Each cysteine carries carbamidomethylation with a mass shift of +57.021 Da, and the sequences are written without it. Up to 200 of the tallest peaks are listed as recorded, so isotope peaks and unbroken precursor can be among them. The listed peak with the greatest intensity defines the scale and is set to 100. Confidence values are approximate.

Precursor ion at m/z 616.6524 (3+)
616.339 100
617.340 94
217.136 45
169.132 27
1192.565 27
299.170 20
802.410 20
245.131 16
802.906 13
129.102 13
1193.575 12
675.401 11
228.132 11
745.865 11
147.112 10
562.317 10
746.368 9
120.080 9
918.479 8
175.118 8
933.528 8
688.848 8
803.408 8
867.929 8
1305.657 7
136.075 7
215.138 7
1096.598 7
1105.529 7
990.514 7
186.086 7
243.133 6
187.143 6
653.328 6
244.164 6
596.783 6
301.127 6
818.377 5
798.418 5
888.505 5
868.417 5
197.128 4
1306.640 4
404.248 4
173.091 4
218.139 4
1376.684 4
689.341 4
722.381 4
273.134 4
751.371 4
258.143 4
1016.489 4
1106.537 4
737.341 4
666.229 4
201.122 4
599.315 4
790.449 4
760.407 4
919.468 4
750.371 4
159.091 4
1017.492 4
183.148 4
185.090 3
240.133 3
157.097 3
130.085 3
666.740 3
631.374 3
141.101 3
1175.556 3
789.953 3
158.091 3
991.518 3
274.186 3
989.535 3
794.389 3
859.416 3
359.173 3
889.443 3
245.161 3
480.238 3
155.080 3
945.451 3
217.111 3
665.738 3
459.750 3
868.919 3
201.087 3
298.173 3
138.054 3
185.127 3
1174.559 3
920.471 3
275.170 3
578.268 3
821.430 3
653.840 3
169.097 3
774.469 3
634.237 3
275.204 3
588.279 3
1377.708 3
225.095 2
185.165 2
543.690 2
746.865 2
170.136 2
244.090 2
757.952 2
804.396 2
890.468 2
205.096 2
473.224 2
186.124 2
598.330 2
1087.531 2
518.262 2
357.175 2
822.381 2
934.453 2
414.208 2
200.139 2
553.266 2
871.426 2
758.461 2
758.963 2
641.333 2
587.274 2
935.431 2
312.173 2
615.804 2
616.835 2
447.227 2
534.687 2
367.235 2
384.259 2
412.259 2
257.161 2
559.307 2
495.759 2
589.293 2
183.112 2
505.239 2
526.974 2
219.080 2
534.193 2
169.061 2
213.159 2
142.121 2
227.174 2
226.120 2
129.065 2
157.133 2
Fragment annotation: 147.112 = y(1) +K | 275.204 = y(2) +K | 404.248 = y(3) +E | 631.374 = y(5) +NI | 760.407 = y(6) +E | 990.514 = y(8) +TE | 495.759 = y(8)++ | 1105.529 = y(9) +D | 553.266 = y(9)++ | 1192.565 = y(10) +S | 596.783 = y(10)++ | 1305.657 = y(11) +L | 653.328 = y(11)++ | 1376.684 = y(12) +A | 688.848 = y(12)++ | 745.865 = y(13)++ +N | 802.410 = y(14)++ +L | 867.929 = y(15)++ +M | 245.131 = b(2) +IM | 129.102 = y(1)-H2O | 130.085 = y(1)-NH3 | 1087.531 = y(9)-H2O | 1174.559 = y(10)-H2O | 588.279 = y(10)-NH3++ | 859.416 = y(15)-NH3++ | 217.136 = a(2) | 299.170 = int LNA | 357.175 = int ENI | 359.173 = int MLN | 218.139 = a(2) isotope | 746.368 = y(13)++ isotope | 746.865 = y(13)++ 2nd isotope | 802.906 = y(14)++ isotope | 803.408 = y(14)++ 2nd isotope | 991.518 = y(8) isotope | 1106.537 = y(9) isotope | 1175.556 = y(10)-H2O isotope | 1193.575 = y(10) isotope
Proposed sequence: IMLNALSDTEENIEKK (confidence 99%)
Modified residues: none | Error: +0.4 ppm | Share of listed intensity explained: 33% | Cleavages seen: 13 of 15 | Protein: Helicase ATP-binding domain-containing protein (drh-3, Q93413) | Location: 1069-1084 | Protein's organism: Caenorhabditis elegans | Precursor neutral mass: 1846.935 Da | Residues whose order the peaks leave open: T9-E10, N12-I13

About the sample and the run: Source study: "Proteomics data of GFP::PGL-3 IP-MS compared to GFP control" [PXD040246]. Taxonomy: Caenorhabditis elegans. Sample details: material: embryos; treatment: heat stress (26 °C); extract: GFP-Trap immunoprecipitation. Proteins were proteolysed with trypsin. Data were collected with HCD fragmentation on Orbitrap Exploris 480.